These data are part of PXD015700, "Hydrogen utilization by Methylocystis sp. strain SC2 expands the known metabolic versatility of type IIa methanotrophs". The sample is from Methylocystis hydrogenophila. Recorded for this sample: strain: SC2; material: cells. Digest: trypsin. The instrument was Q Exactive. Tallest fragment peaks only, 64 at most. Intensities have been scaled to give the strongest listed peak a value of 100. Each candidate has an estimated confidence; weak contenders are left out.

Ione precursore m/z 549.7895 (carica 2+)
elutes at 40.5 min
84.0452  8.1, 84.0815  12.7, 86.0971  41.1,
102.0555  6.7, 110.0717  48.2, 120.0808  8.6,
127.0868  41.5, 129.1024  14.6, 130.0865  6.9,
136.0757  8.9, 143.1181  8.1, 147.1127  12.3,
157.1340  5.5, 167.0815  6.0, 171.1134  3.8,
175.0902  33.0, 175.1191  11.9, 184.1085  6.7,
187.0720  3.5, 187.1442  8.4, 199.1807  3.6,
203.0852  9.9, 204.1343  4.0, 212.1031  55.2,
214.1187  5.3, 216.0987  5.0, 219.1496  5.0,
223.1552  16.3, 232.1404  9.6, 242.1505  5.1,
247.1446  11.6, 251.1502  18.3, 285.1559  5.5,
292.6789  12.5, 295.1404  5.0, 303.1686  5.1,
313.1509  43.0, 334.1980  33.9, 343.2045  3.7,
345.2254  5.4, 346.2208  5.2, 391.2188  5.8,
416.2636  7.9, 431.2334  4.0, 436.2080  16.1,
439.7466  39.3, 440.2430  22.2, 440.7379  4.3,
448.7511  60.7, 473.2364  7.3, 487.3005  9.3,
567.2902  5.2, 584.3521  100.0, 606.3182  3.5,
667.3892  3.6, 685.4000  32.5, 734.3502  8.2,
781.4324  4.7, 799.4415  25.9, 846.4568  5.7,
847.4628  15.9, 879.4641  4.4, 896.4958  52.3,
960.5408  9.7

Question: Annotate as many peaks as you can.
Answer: 584.3521 is y6; 448.7511 is y9++; 212.1031 is int. PN; 896.4958 is y9; 313.1509 is int. PNT; 86.0971 is imm L/I; 439.7466 is y9-H2O++; 334.1980 is y7-H2O++; 175.0902 is a2; 685.4000 is y7; 799.4415 is y8; 440.2430 is y9-NH3++; 292.6789 is y6++; 175.1191 is y1; 203.0852 is b2; 232.1404 is y2; 487.3005 is y5; 143.1181 is int. IG-CO; 416.2636 is y4; 184.1085 is int. PN-CO; 391.2188 is y8-H2O++; 345.2254 is y3; 242.1505 is int. AIG; 295.1404 is int. PNT-H2O; 216.0987 is int. NT; 781.4324 is y8-H2O; 879.4641 is y9-NH3; 171.1134 is int. IG; 343.2045 is y7++; 667.3892 is y7-H2O

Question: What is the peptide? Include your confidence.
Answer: AMPNTPAAIGR
Reliability: confident
Other possibilities: n/a

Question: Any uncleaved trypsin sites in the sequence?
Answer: No missed cleavages.

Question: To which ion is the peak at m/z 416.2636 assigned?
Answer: The ion y4 gives the peak at m/z 416.2636; it corresponds to the last 4 residues (AIGR), charge 1+.